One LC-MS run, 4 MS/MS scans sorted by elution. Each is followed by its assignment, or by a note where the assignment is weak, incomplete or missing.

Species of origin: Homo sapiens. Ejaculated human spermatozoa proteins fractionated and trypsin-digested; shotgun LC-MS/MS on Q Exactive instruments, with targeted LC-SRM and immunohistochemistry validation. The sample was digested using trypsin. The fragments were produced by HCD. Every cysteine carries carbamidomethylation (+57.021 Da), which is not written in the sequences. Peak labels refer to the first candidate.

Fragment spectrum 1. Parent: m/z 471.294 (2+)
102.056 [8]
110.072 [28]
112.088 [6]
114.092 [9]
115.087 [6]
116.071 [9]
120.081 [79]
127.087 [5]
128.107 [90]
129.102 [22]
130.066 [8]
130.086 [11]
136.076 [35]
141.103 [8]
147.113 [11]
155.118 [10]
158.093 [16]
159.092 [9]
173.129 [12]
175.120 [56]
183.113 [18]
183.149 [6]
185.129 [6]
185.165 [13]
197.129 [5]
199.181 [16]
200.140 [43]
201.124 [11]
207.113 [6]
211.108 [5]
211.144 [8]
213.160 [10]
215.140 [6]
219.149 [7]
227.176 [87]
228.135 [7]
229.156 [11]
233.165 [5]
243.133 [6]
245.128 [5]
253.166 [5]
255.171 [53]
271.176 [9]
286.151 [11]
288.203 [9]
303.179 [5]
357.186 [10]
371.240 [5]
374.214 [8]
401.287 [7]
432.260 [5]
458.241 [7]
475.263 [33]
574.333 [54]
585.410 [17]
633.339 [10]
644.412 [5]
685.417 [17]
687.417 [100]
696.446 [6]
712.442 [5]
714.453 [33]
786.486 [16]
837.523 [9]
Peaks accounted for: y1 175.120, y3 303.179, y4 374.214, y5 475.263, y6 574.333, y7 687.417, y8 786.486, b2 255.171, y1-NH3 158.093, y3-NH3 286.151, y4-NH3 357.186, y5-NH3 458.241, a1 128.107, a2 227.176, int. VT-CO 173.129, int. VT-H2O 183.113, int. VI-CO 185.165, int. VT 201.124, int. VI 213.160, R-NH3 immonium 112.088
Top hit: (+42.01)-IVIVTAGAR (99%)

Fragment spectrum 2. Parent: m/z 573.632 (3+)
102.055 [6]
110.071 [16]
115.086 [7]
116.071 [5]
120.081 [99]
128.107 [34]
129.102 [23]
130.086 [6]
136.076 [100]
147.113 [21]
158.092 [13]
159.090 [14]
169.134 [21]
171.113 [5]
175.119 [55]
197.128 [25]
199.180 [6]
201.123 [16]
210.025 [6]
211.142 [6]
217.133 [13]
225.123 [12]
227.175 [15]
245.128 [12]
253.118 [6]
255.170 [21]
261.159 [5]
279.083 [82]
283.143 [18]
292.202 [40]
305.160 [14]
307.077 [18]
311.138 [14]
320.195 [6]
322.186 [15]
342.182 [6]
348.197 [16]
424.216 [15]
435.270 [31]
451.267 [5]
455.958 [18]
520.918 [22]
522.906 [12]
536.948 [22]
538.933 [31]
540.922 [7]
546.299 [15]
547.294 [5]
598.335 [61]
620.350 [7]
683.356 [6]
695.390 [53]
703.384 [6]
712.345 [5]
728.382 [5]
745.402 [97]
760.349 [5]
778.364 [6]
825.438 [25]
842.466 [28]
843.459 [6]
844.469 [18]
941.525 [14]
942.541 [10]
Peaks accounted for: y1 175.119, y2 322.186, y3 435.270, y4 598.335, y5 745.402, y6 844.469, y7 941.525, b6 778.364, y1-NH3 158.092, y2-NH3 305.160, y5-NH3 728.382, b2-H2O 253.118, b6-H2O 760.349, a1 128.107, int. PV-CO 169.134, int. PV 197.128, int. LF 261.159, int. FY-CO 283.143, int. FY 311.138, E immonium 102.055, F immonium 120.081, Y immonium 136.076
Top hit: (+42.01)-LDKESYPVFYLFR (99%)

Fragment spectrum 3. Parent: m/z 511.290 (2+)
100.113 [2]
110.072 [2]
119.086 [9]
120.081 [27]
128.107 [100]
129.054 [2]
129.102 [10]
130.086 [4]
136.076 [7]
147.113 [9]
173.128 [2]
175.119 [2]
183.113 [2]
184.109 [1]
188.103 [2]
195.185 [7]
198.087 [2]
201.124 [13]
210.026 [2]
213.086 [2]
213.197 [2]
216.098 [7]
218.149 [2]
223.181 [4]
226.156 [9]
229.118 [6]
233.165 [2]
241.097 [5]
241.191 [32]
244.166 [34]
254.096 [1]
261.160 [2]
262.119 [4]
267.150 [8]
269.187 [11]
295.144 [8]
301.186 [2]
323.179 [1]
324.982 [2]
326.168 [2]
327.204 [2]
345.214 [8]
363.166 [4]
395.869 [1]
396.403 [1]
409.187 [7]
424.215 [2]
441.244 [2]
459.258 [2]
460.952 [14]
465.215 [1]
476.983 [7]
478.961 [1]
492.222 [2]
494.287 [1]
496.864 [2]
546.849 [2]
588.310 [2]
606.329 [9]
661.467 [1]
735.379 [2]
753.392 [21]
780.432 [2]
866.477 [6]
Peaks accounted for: y1 147.113, y2 244.166, y3 345.214, y4 459.258, y5 606.329, y6 753.392, y7 866.477, b2 269.187, y1-H2O 129.102, y1-NH3 130.086, y2-H2O 226.156, y3-H2O 327.204, y4-H2O 441.244, y5-H2O 588.310, y6-H2O 735.379, a1 128.107, a2 241.191, int. NT-CO 188.103, int. NT-H2O 198.087, int. NT 216.098, int. LF-CO 233.165, int. LF 261.160, int. FN 262.119, int. FF-CO 267.150, int. FF 295.144, int. FNT 363.166, int. FFN 409.187, F immonium 120.081
Top hit: (+42.01)-ILFFNTPK (99%)

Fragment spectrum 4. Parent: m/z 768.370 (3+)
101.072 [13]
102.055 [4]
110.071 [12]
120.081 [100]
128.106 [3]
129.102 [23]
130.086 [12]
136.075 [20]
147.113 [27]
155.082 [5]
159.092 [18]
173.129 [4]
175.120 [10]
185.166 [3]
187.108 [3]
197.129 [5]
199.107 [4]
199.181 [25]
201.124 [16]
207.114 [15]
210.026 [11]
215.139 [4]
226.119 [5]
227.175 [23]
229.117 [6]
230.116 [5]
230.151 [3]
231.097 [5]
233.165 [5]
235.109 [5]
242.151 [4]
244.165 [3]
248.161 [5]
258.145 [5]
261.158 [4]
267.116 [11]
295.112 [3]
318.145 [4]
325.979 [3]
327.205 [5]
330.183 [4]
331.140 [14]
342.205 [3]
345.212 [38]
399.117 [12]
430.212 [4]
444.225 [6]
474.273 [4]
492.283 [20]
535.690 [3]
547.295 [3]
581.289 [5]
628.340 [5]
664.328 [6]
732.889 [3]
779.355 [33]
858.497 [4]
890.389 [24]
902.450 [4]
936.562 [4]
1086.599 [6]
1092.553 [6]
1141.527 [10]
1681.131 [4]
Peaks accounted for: y1 147.113, y2 248.161, y3 345.212, y4 492.283, y6 664.328, y7 779.355, y10 1141.527, b2 187.108, b4 430.212, y1-H2O 129.102, y1-NH3 130.086, y2-H2O 230.151, y3-H2O 327.205, y4-H2O 474.273, y8-NH3 890.389, b3-H2O 226.119, int. LS-CO 173.129, int. PT 199.107, int. LS 201.124, int. SF-CO 207.114, int. TE 231.097, int. FL-CO 233.165, int. SF 235.109, int. LQ 242.151, int. FL 261.158, int. SGW 331.140, int. SGWL 444.225, Q immonium 101.072, E immonium 102.055, F immonium 120.081, W immonium 159.092
Top hit: VSGWLQTEFLSFQDGDFPTK at M+1 (60%); VSGWLQ(+0.98)TEFLSFQDGDFPTK (30%)